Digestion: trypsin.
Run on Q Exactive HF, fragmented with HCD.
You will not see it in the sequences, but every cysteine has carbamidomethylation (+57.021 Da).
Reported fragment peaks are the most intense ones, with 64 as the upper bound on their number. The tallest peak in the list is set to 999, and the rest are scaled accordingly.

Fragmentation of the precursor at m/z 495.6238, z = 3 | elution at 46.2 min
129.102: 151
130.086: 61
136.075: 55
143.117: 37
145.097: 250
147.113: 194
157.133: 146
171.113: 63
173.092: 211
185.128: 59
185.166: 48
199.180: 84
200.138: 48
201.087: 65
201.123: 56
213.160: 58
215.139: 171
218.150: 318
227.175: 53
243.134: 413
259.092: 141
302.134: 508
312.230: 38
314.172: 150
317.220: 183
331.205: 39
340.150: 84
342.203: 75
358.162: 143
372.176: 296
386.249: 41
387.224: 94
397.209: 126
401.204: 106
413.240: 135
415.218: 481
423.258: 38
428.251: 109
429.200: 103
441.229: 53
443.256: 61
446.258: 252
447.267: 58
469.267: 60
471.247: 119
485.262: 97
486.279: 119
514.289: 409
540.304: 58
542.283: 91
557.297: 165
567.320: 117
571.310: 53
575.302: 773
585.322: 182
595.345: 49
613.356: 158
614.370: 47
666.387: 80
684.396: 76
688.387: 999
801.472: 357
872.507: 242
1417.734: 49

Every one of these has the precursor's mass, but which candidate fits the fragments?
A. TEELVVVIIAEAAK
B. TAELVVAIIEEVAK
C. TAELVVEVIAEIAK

B, peptide TAELVVAIIEEVAK. Tally of matched b and y ions: 3 for A, 14 for B and 8 for C.

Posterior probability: 99%
Marked peaks: 129.10 is y1-H2O | 130.09 is y1-NH3 | 143.12 is int VA-CO | 145.10 is a2 | 147.11 is y1 | 157.13 is int AI-CO | 171.11 is int VA | 173.09 is b2 | 185.13 is int AI | 185.17 is int LV-CO | 199.18 is int II-CO | 200.14 is y2-H2O | 201.09 is int AE | 201.12 is y2-NH3 | 213.16 is int LV | 215.14 is int EL-CO | 218.15 is y2 | 227.18 is int II | 243.13 is int EL | 259.09 is int EE | 302.13 is b3 | 312.23 is int LVV | 314.17 is int AEL | 317.22 is y3 | 340.15 is int EEV-H2O | 342.20 is int ELV | 358.16 is int EEV | 372.18 is int IEE | 387.22 is a4 | 397.21 is b4-H2O | 413.24 is int AELV | 415.22 is b4 | 428.25 is y4-H2O | 429.20 is int EEVA | 446.26 is y4 | 471.25 is int IEEV | 485.26 is int IIEE | 514.29 is b5 | 557.30 is y5-H2O | 575.30 is y5 | 595.35 is b6-H2O | 613.36 is b6 | 666.39 is b7-H2O | 684.40 is b7 | 688.39 is y6 | 801.47 is y7 | 872.51 is y8